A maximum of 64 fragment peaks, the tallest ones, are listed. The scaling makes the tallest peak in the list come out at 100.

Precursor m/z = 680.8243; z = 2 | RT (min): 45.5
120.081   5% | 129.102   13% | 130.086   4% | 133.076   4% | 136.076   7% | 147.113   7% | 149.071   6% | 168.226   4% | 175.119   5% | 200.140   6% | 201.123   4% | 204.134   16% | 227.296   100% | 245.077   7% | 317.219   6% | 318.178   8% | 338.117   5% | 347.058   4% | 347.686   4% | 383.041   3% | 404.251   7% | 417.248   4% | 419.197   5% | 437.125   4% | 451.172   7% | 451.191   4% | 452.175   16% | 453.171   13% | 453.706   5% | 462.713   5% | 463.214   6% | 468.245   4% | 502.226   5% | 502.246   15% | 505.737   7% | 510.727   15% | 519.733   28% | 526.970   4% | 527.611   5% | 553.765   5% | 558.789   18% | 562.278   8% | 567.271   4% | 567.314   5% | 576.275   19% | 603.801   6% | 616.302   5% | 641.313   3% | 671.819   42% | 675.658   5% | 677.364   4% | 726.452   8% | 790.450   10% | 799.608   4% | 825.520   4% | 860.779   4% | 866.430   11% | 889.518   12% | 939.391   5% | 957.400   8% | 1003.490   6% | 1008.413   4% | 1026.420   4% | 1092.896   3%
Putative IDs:
1. EDLHDM(diox)LASLGK 0.90
Mass error: +0.0 ppm; Intensity explained: 30%; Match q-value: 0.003; Stretches of unproven order: D5-A8
Labelled peaks: y1-H2O at 129.102; y1-NH3 at 130.086; y1 at 147.113; y2 at 204.134; b2 at 245.077; y3 at 317.219; y4 at 404.251; y9 2+ at 502.246; y10 2+ at 558.789; y11 2+ at 616.302; precursor-H2O 2+ at 671.819; y8 at 866.430; b8-H2O at 939.391; b8 at 957.400; y9 at 1003.490; b9-H2O at 1026.420

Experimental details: Sample organism: Homo sapiens. The peptides come from proteins digested with trypsin. Fragment spectra were generated by HCD and measured on Orbitrap Exploris 480.